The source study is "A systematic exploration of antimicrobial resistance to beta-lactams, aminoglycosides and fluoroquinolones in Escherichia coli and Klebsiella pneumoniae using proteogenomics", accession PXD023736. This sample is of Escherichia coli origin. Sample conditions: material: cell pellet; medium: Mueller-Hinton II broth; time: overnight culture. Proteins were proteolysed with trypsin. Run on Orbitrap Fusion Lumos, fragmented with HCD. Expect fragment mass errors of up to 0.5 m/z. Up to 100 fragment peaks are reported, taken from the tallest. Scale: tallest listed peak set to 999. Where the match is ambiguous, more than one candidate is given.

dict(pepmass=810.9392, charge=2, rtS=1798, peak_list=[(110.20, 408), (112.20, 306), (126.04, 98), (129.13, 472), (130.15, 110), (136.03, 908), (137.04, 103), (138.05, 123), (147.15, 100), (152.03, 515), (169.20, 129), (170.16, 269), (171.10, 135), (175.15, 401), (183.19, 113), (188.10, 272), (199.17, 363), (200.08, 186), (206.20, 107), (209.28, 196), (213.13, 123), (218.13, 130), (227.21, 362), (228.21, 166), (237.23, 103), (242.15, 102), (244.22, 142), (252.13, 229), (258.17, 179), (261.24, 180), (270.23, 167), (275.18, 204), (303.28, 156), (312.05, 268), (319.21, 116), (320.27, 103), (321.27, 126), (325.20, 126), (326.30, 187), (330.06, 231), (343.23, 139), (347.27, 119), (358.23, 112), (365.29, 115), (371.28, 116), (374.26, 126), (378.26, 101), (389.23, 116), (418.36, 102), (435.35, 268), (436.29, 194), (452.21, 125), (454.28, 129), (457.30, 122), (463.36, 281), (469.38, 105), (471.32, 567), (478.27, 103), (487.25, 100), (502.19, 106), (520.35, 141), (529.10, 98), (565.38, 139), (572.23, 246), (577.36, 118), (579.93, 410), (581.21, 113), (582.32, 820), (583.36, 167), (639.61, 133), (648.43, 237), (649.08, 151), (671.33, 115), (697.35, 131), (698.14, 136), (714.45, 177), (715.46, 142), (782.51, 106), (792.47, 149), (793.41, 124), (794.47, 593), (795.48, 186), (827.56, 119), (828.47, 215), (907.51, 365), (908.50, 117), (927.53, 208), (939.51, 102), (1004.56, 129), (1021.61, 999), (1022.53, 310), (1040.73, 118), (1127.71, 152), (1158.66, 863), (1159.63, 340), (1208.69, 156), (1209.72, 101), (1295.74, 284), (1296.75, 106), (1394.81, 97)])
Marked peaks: 175.15 y1 +R, 469.38 y3 +MY, 582.32 y4 +L, 697.35 y5 +D, 794.47 y6 +P, 907.51 y7 +L, 1021.61 y8 +N, 1158.66 y9 +H, 579.93 y9++, 1295.74 y10 +H, 648.43 y10++, 1394.81 y11 +V, 698.14 y11++, 227.21 b2 +LI, 326.30 b3 +V, 463.36 b4 +H, 714.45 b6 +HN, 827.56 b7 +L, 452.21 y3-NH3, 565.38 y4-NH3, 1004.56 y8-NH3, 209.28 b2-H2O, 199.17 a2, 435.35 a4, 110.20 Imm-H, 136.03 Imm-Y, 583.36 y4 iso1, 795.48 y6 iso1, 908.50 y7 iso1, 1022.53 y8 iso1, 1159.63 y9 iso1, 1296.75 y10 iso1
Best candidate: LIVHHNLPDLMYR, probability 0.99
Mods: none | Calculated mass: 1619.8606 Da | Matched intensity: 49% | Bonds covered: 10 of 12 | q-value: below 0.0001 | Species: Escherichia coli | Measured neutral mass: 1619.864 Da | Order not shown by the fragments: M11-Y12